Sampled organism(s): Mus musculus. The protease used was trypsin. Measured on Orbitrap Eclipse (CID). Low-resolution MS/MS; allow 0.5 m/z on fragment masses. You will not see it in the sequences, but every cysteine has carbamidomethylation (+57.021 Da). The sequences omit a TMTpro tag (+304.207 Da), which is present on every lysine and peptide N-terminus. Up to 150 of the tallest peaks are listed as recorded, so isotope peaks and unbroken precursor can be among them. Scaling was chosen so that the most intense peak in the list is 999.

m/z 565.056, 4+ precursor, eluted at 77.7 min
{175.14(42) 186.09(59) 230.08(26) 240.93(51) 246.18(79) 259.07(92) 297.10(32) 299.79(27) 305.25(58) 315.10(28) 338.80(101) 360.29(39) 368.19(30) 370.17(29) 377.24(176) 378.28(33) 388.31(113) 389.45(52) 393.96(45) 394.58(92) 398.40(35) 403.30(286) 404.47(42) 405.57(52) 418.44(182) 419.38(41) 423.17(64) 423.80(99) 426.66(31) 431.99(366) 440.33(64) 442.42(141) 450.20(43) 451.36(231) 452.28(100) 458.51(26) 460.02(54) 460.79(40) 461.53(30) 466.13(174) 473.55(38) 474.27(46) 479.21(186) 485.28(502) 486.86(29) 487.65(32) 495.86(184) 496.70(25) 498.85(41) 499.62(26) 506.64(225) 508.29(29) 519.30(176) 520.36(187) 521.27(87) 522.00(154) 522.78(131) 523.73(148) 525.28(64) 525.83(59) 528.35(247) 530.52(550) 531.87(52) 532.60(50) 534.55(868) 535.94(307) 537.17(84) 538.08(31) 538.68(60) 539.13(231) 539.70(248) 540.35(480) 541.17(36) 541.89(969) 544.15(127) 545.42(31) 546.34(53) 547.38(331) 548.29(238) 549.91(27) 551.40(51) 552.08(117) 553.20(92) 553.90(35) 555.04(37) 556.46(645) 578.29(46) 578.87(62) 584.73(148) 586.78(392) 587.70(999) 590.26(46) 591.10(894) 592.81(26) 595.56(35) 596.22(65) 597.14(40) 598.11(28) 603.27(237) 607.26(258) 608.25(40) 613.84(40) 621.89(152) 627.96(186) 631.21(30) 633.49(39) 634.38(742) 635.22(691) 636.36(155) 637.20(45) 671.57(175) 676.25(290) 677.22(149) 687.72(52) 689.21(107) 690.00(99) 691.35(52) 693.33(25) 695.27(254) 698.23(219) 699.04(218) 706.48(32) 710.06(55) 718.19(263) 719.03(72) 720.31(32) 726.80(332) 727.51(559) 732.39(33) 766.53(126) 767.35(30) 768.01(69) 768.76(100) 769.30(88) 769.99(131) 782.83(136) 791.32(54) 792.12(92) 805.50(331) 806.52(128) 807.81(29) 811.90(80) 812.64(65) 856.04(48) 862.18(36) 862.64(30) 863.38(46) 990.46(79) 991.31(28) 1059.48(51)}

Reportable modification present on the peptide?
No reportable modification.

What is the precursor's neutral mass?
Multiplying (m/z − 1.00728) by 4 gives a neutral mass of 2256.195 Da.

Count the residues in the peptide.
Its length is 14 residues.

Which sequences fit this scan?
LEEEGQSLKEEMAR
Estimated confidence: 0.99
Next best: none found

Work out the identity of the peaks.
y1 at 175.14; y2 at 246.18; y3 at 377.24; y3 isotope at 378.28; b1 at 418.44; b1 isotope at 419.38; y9(3+) at 466.13; y10(3+) at 485.28; a2 at 519.30; b7-H2O(2+) at 530.52; y6(2+) at 534.55; b2 at 547.38; b8-H2O(2+) at 586.78; y7(2+) at 591.10; y8(2+) at 634.38; b3 at 676.25; b3 isotope at 677.22; y9(2+) at 698.23; y10(2+) at 726.80; b4 at 805.50; b4 isotope at 806.52; b9(2+) at 811.90; b6 at 990.46; b6 isotope at 991.31

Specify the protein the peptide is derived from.
Glial fibrillary acidic protein (Gfap, P03995), residues 328 to 341.